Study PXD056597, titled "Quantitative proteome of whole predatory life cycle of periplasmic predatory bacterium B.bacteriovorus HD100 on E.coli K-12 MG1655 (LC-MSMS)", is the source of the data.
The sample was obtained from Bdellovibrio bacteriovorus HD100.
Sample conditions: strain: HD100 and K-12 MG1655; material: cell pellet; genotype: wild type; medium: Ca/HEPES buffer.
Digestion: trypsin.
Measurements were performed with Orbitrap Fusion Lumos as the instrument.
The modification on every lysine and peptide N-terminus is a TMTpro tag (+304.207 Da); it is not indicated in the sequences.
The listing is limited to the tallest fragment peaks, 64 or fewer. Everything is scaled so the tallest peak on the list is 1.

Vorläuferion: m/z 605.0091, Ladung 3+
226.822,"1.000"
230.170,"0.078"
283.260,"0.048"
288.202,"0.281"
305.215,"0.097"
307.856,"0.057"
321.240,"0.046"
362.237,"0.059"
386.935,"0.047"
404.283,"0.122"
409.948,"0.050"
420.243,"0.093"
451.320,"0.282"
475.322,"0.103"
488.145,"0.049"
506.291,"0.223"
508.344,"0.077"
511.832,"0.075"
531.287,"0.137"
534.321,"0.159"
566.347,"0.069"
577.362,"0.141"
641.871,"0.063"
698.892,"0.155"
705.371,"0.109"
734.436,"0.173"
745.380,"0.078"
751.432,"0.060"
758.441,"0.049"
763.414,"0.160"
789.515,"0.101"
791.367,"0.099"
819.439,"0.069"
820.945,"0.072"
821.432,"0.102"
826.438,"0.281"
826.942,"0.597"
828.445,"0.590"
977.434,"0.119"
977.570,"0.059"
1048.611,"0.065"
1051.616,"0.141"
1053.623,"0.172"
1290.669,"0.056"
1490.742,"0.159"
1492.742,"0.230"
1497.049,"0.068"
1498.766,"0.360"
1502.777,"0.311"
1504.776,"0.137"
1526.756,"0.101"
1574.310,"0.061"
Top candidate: VKGEMENELR (confidence 99%)
Modifications: only the fixed ones
Theoretical neutral mass: 1812.0061 Da
Precursor mass error: -0.3 ppm
Matched intensity: 18%
Bonds covered: 6 of 9
Observed mass: 1812.005 Da
Stretches of unproven order: G3-E4, M5-E6, L9-R10
Fragment ions:
ion	m/z
y2	288.202
cleaved tag	305.215
b1	404.283
b4++	511.832
y4	531.287
b6++	641.871
b7++	698.892
y9++	705.371
b8++	763.414
y6	791.367
y8	977.434